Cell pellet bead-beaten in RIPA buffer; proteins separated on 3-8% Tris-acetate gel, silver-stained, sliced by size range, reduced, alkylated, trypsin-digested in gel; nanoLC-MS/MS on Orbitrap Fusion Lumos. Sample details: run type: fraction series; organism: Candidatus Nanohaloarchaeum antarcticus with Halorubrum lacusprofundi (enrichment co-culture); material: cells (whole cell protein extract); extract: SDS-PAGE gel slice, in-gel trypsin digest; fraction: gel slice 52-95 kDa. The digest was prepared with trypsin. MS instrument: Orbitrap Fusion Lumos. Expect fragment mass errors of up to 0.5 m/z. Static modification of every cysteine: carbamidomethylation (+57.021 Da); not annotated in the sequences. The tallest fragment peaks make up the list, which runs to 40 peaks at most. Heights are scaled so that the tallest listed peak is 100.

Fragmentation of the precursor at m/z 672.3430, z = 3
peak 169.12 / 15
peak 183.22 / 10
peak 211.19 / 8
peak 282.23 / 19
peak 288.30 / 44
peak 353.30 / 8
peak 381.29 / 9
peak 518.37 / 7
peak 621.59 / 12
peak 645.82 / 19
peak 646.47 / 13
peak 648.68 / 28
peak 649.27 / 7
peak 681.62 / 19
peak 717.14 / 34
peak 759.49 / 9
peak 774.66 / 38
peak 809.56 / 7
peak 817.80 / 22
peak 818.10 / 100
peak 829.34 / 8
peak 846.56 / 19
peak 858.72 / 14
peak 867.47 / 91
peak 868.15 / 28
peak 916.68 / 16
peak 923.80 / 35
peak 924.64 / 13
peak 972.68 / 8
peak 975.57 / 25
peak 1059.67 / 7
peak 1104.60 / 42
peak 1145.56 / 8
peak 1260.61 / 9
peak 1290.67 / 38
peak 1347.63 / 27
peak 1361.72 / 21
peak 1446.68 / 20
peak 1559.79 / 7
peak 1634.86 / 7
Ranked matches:
  APIVSN(deam)AAWEESLKDDIR (prob. 0.95)
PTMs: deamidation on N6 | Chemical formula: C88H139N23O31 | Calculated mass: 2014.0007 Da | Precursor mass error: +3.2 ppm | Explained intensity: 76% | Cleavages seen: 15 of 17 | Observed mass: 2014.007 Da
Fragment ions: 288.30: y(2), 518.37: y(4), 646.47: y(5), 759.49: y(6), 846.56: y(7), 975.57: y(8), 1104.60: y(9), 1290.67: y(10), 645.82: y(10)(2+), 1361.72: y(11), 681.62: y(11)(2+), 717.14: y(12)(2+), 774.66: y(13)(2+), 1634.86: y(14), 818.10: y(14)(2+), 867.47: y(15)(2+), 923.80: y(16)(2+), 972.68: y(17)(2+), 648.68: y(17)(3+), 169.12: b(2), 282.23: b(3), 381.29: b(4), 858.72: y(15)-H2O(2+), 353.30: a(4)